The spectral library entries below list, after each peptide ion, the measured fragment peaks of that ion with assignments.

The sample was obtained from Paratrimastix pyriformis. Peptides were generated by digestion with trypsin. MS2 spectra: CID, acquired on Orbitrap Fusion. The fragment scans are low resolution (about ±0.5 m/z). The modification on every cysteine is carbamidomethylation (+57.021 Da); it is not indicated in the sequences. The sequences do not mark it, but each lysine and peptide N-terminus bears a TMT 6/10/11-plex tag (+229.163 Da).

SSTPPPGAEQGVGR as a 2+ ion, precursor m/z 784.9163
230.30[27]
317.25[91] <b1>
376.33[44] <a2>
386.23[39] <b2-H2O>
404.29[168] <b2>
461.23[108]
477.28[191] <a3>
484.29[33] <y10 2+>
487.22[109] <b3-H2O>
498.23[27] <y5-H2O>
499.20[37] <y5-NH3>
505.27[500] <b3>
516.26[110] <y5>
532.82[44] <y11 2+>
549.35[33]
558.40[32]
619.93[73]
735.71[32]
753.43[67]
760.95[39]
762.85[247]
767.05[176]
769.73[27]
775.90[279] <p-H2O 2+>
870.43[140] <y9>
924.58[39] <b8>
967.58[167] <y10>
1047.60[51] <y11-NH3>
1053.68[121] <b9>
1064.61[1000] <y11>
1065.59[145] <y11 iso1>
1165.79[119] <y12>
1252.78[81] <y13>
1337.73[35] <b12>
1339.74[64]
1410.84[80]
1411.71[68]
1412.67[33]
1413.72[36]
1414.89[66]
ID confidence: 99%

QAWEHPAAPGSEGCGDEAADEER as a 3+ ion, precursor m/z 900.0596
304.18[53] <y2>
433.24[141] <y3>
441.25[365] <b5 2+>
489.93[95] <b6 2+>
511.26[56]
525.39[429] <b7 2+>
548.09[57] <y4>
560.73[615] <b8 2+>
561.40[122]
615.30[89] <b3>
619.41[56] <y5>
690.14[81] <y6>
744.36[359] <b4>
745.73[228] <b12 2+>
781.05[80]
789.94[866] <y15 2+>
819.24[136] <y7>
825.29[139] <y16 2+>
853.43[91] <a5>
854.36[96] <b14 2+>
880.33[58]
881.64[1000] <b5>
888.10[92]
940.62[127] <b16 2+>
991.31[99] <y9>
1004.82[68] <b17 2+>
1049.52[117] <b7>
1120.64[349] <b8>
1121.60[83] <b8 iso1>
1133.59[148] <b20 2+>
1198.07[116] <b21 2+>
1208.63[192] <y11>
1209.52[58] <y11 iso1>
1262.74[81] <b22 2+>
1337.69[60] <y12>
1424.74[69] <y13>
1481.69[104] <y14>
1578.66[734] <y15>
1579.74[123] <y15 iso1>
1649.76[71] <y16>
ID confidence: 99%

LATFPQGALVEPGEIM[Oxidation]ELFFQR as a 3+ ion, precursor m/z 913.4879
450.12[245] <y3>
451.30[81] <y3 iso1>
473.00[322] <b7 2+>
508.38[641] <b8 2+>
564.98[680] <b9 2+>
597.23[507] <y4>
598.37[175] <y4 iso1>
614.50[706]
662.37[235] <b4>
678.80[148]
679.52[171]
692.03[1000] <y11 2+>
693.10[122]
756.63[312] <y12 2+>
786.59[157]
839.29[131]
887.38[104] <b6>
893.98[223]
903.13[73]
933.42[115]
986.29[101]
1016.06[222]
1062.59[78] <b18-H2O 2+>
1072.16[203]
1128.75[103] <b9>
1129.71[122]
1145.03[183] <b19 2+>
1145.74[240]
1209.67[89] <b20-H2O 2+ or b10-H2O>
1219.47[84]
1227.85[268] <b10>
1228.89[368] <y9>
1356.90[745] <b11>
1357.96[536] <b11 iso1>
1359.32[137]
1382.85[555] <y11>
1384.00[387] <y11 iso1>
1385.72[72]
1511.85[107] <y12>
1512.75[145]
ID confidence: 98%

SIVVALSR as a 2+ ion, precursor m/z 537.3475
175.11[149] <y1>
230.29[231]
245.28[132]
289.36[55] <a1>
301.65[82]
314.60[58]
317.28[221] <b1>
350.37[80]
358.28[76] <y3-NH3>
375.16[61] <y3>
402.44[66] <a2>
406.98[53]
430.15[207] <b2>
446.28[83] <y4>
501.41[74] <a3>
502.04[64]
513.38[88]
516.38[96]
519.61[146]
520.92[76]
522.25[127]
528.39[1000] <p-H2O 2+>
529.35[294]
530.72[73]
545.18[82] <y5>
628.34[436] <b4>
644.40[317] <y6>
694.75[77]
699.40[679] <b5>
757.40[234] <y7>
812.53[439] <b6>
844.47[278]
881.53[56] <b7-H2O>
899.62[262] <b7>
901.53[56]
915.41[87]
916.63[130]
917.62[195]
918.64[733]
919.67[221]
ID confidence: 99%